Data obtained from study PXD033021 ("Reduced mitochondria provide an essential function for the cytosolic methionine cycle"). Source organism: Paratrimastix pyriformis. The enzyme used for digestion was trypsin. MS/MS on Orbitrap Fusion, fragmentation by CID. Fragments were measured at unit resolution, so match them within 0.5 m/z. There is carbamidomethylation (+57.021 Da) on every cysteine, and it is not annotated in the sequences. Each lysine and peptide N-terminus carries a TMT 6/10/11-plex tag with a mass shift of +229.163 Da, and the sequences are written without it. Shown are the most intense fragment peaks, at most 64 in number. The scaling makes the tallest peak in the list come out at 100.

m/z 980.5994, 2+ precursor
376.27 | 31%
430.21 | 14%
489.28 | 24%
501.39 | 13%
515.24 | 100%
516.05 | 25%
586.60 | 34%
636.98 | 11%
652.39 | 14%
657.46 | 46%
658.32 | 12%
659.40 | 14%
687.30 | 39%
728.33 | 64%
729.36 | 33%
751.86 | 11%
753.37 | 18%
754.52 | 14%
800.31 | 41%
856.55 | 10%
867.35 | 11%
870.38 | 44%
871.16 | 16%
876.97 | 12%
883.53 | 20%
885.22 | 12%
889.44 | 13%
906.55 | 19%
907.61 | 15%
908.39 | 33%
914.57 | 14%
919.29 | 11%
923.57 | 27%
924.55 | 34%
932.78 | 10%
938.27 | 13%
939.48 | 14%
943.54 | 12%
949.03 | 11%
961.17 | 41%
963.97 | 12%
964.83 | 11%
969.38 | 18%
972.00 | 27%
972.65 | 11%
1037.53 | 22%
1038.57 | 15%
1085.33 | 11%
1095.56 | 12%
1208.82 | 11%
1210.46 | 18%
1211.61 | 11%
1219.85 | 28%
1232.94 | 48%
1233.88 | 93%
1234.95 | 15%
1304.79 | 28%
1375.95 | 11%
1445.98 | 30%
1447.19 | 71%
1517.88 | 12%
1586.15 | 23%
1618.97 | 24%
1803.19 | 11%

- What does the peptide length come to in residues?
  Peptide length = 15 residues.

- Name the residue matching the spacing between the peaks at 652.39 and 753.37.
  The two peaks differ by 100.98; this matches threonine (T), residue mass 101.05.

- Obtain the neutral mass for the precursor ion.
  The m/z less the proton mass (1.00728), all multiplied by 2, is 1959.184 Da.

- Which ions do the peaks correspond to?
  376.27,y1 +K
489.28,y2 +I
652.39,y3 +Y
753.37,y4 +T
923.57,y6 +GL
1232.94,y9 +PLV
1445.98,y12 +AAA
515.24,b3 +IGD
586.60,b4 +A
657.46,b5 +A
728.33,b6 +A
1037.53,b9 +PLV
906.55,y6-NH3
516.05,b3 M+1
658.32,b5 M+1
729.36,b6 M+1
1038.57,b9 M+1

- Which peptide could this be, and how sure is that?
  1. IGDAAAPLVGLTYIK (prob. 0.99)